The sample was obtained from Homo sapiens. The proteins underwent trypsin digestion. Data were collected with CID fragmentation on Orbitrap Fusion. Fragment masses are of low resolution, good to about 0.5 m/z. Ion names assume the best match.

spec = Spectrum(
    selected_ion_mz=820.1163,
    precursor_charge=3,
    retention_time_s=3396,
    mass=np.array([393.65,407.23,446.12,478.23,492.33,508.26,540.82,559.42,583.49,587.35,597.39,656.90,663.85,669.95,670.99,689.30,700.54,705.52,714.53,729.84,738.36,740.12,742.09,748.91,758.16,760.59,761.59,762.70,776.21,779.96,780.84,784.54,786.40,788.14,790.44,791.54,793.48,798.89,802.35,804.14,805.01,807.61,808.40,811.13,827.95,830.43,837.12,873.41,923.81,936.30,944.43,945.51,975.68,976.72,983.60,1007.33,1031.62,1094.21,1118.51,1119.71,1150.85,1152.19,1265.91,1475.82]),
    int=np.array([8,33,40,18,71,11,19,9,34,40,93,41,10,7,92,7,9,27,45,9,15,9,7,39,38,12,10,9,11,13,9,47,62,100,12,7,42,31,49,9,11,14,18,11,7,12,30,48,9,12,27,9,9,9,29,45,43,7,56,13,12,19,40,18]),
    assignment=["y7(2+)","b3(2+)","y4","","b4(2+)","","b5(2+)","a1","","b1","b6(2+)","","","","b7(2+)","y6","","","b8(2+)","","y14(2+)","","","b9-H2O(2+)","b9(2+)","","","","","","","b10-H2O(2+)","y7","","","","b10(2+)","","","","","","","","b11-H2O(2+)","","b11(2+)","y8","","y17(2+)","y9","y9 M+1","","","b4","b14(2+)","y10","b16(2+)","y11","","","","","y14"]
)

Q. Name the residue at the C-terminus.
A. Arginine, i.e. R.

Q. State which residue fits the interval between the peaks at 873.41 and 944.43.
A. The residue mass of alanine (A) is 71.04, which matches the gap of 71.02.

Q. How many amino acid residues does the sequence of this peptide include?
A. The peptide is 18 residues long.

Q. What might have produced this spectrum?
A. [TMT6plex]-K[TMT6plex]PEK[Acetyl]PLFSSASPQDSSPR (very high)